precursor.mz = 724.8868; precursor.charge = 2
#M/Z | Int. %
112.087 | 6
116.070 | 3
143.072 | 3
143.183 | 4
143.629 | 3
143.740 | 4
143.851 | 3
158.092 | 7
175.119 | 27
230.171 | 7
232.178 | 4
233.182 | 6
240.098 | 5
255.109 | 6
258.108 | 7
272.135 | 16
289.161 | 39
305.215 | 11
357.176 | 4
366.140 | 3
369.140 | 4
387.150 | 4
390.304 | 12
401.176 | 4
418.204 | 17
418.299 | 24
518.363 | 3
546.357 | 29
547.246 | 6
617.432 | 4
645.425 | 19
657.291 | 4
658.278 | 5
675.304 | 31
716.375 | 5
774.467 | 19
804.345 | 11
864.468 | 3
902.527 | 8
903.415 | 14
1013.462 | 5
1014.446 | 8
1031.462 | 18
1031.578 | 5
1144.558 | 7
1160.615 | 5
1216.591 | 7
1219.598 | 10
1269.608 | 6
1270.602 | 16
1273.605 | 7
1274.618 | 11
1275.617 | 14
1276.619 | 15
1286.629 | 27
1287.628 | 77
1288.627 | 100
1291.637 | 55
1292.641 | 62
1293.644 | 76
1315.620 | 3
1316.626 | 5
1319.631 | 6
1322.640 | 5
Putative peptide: (tmtpro)-LQVEQEENR
Probability: 99%
Mods: a TMTpro tag on the N-terminus
Calculated monoisotopic mass: 1447.7592 Da
Mass error: -0.1 ppm
Share of listed intensity explained: 38%
Protein match: Anaphase-promoting complex subunit 1 (ANAPC1, Q9H1A4)
Annotated peaks: y1+ 175.119, y2+ 289.161, y3+ 418.204, y4+ 547.246, y5+ 675.304, y6+ 804.345, y7+ 903.415, b1+ 418.299, b2+ 546.357, b3+ 645.425, b4+ 774.467, b5+ 902.527, b6+ 1031.578, b7+ 1160.615, y1-NH3+ 158.092, y2-NH3+ 272.135, y3-NH3+ 401.176, y5-H2O+ 657.291, y5-NH3+ 658.278, y8-H2O+ 1013.462, y8-NH3+ 1014.446, a1+ 390.304, a2+ 518.363, a3+ 617.432, prec-NH3++ 716.375, internal QVE 357.176, internal EQE-H2O 369.140, internal EQE 387.150, R-NH3 immonium 112.087, tag ion 305.215

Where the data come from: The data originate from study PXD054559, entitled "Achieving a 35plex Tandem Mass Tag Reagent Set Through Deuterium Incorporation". Sampled organism(s): Homo sapiens. Conditions of this sample: material: cells. Proteolysis: trypsin. The technique used to fragment the peptides was HCD.